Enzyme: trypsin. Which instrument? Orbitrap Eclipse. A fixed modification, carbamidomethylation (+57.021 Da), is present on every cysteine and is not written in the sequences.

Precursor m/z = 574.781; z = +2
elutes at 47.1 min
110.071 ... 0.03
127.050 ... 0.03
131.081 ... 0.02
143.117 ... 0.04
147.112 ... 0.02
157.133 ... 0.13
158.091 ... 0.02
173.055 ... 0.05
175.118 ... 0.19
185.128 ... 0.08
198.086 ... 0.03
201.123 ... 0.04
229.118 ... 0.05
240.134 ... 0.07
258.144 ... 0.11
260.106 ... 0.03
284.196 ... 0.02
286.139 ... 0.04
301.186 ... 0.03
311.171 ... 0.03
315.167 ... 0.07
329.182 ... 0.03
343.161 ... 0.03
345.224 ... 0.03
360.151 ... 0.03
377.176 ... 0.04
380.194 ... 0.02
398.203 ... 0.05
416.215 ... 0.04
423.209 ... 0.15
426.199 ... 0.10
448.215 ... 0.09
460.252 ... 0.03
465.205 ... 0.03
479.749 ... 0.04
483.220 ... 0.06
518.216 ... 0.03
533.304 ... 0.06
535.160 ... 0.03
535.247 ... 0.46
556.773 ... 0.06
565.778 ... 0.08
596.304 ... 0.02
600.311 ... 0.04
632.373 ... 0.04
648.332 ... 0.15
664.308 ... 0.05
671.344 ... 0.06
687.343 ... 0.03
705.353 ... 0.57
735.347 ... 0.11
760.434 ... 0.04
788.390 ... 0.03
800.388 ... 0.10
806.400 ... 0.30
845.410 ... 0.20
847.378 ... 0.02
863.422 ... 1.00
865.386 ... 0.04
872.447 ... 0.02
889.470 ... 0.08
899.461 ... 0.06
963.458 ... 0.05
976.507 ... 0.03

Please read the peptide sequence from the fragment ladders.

Neutral precursor mass: 1147.547 Da, from m/z 574.781 at charge 2+.

y series, C-terminal residue first, counted from water plus a proton (19.018):
y1 175.118: +156.100 = R
y3 377.176: +202.058 = a gap (could be A + M, or D + S, in either order)
y4 448.215: +71.039 = A
y5 535.247: +87.032 = S
y6 648.332: +113.085 = L/I
y7 705.353: +57.021 = G
y8 806.400: +101.047 = T
y9 863.422: +57.022 = G
y10 976.507: +113.085 = L/I
From the last y ion up to MH+: 172.05 = a gap (could be D + G, in either order)

b series (read from the N-terminus; start 1.007, a proton):
b2 173.055: +172.048 = a gap (could be D + G, in either order)
b3 286.139: +113.084 = L/I
b4 343.161: +57.022 = G

Sequence with mass gaps: [172.048 Da]LGTGLSA[202.058 Da]R. Any L could be I.

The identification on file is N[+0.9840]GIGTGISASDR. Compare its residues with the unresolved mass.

- N[+0.9840]G: calculated 172.048, observed 172.048
- SD: calculated 202.059, observed 202.058
Calculated mass 1147.547 Da; observed 1147.547 Da.

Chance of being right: 0.99
Labelled peaks: 158.09 (y1-NH3); 173.06 (b2); 175.12 (y1); 201.12 (internal-IS); 258.14 (a3); 286.14 (b3); 315.17 (a4); 329.18 (internal-GIGT); 343.16 (b4); 360.15 (y3-NH3); 377.18 (y3); 423.21 (y9-H2O 2+); 426.20 (b5-H2O); 448.22 (y4); 479.75 (y10-H2O 2+); 483.22 (b6-H2O); 518.22 (y5-NH3); 535.25 (y5); 565.78 (parent-H2O 2+); 596.30 (b7-H2O); 648.33 (y6); 687.34 (y7-H2O); 705.35 (y7); 788.39 (y8-H2O); 806.40 (y8); 845.41 (y9-H2O); 863.42 (y9); 976.51 (y10)